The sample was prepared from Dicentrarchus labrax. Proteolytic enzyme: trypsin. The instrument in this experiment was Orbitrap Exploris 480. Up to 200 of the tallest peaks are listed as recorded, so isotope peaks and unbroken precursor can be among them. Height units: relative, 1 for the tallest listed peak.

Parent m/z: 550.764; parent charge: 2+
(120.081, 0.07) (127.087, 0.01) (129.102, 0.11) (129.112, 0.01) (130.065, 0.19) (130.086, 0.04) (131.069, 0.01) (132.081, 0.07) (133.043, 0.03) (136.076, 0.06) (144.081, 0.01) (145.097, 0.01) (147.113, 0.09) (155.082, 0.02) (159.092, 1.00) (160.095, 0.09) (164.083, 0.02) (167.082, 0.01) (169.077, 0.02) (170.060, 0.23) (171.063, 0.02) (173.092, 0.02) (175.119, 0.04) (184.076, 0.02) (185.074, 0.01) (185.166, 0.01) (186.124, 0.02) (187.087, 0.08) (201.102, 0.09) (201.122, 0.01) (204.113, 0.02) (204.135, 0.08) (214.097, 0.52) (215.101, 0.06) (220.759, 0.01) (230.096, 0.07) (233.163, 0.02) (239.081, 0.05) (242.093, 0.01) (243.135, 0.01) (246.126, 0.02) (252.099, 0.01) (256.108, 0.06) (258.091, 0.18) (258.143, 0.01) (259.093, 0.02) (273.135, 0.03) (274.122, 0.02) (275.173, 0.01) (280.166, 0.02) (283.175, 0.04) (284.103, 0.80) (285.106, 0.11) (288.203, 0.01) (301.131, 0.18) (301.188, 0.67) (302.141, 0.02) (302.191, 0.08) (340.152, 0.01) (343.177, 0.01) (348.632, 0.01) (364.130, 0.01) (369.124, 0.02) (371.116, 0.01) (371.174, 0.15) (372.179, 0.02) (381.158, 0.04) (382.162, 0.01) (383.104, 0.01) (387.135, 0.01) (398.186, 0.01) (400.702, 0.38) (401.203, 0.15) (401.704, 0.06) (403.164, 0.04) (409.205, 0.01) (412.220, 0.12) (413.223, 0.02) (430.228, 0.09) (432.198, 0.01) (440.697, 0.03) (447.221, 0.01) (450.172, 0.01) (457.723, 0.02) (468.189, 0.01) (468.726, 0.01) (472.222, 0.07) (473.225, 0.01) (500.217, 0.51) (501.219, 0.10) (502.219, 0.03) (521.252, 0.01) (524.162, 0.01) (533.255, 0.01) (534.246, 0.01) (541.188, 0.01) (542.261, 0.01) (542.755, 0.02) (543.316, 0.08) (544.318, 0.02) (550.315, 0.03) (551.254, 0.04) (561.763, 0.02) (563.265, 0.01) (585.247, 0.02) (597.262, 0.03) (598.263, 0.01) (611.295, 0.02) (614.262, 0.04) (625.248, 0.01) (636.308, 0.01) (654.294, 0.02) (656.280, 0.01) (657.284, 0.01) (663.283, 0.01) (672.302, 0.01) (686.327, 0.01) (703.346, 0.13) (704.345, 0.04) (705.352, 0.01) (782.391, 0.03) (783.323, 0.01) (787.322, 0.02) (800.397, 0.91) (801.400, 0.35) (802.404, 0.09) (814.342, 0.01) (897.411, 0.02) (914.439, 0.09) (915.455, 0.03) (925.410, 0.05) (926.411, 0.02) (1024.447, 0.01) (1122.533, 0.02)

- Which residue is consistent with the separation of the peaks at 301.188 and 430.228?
  That is a gap of 129.040, so it matches glutamate (E) (residue mass 129.043).

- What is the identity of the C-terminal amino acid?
  That is lysine (K).

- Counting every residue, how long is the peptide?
  9 residues.

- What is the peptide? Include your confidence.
  1. WNPC(cam)LEPGK (99%)

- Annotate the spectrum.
  127.087 = int PG-CO, 129.102 = y1-H2O, 130.086 = y1-NH3, 133.043 = immonium C(cam), 147.113 = y1, 155.082 = int PG, 159.092 = immonium W, 160.095 = immonium W M+1, 186.124 = y2-H2O, 204.135 = y2, 230.096 = int PC(cam)-CO, 243.135 = int LE, 246.126 = int C(cam)L-CO, 258.091 = int PC(cam), 259.093 = int PC(cam) M+1, 273.135 = a2, 274.122 = int C(cam)L, 283.175 = y3-H2O, 284.103 = b2-NH3, 285.106 = b2-NH3 M+1, 301.131 = b2, 301.188 = y3, 302.191 = y3 M+1, 371.174 = int PC(cam)L, 372.179 = int PC(cam)L M+1, 381.158 = b3-NH3, 382.162 = b3-NH3 M+1, 398.186 = b3, 400.702 = y7++, 401.203 = y7++ M+1, 401.704 = y7++ M+2, 403.164 = int C(cam)LE, 412.220 = y4-H2O, 413.223 = y4-H2O M+1, 430.228 = y4, 457.723 = y8++, 500.217 = int PC(cam)LE, 501.219 = int PC(cam)LE M+1, 502.219 = int PC(cam)LE M+2, 541.188 = b4-NH3, 543.316 = y5, 544.318 = y5 M+1, 654.294 = int PC(cam)LEPG, 686.327 = y6-NH3, 703.346 = y6, 704.345 = y6 M+1, 705.352 = y6 M+2, 782.391 = y7-H2O, 783.323 = b6-NH3, 800.397 = y7, 801.400 = y7 M+1, 802.404 = y7 M+2, 897.411 = y8-NH3, 914.439 = y8

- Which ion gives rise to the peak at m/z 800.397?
  Ion y7 is the peak at m/z 800.397: the last 7 residues (PCLEPGK), charge 1+.

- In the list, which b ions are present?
  b2 and b3.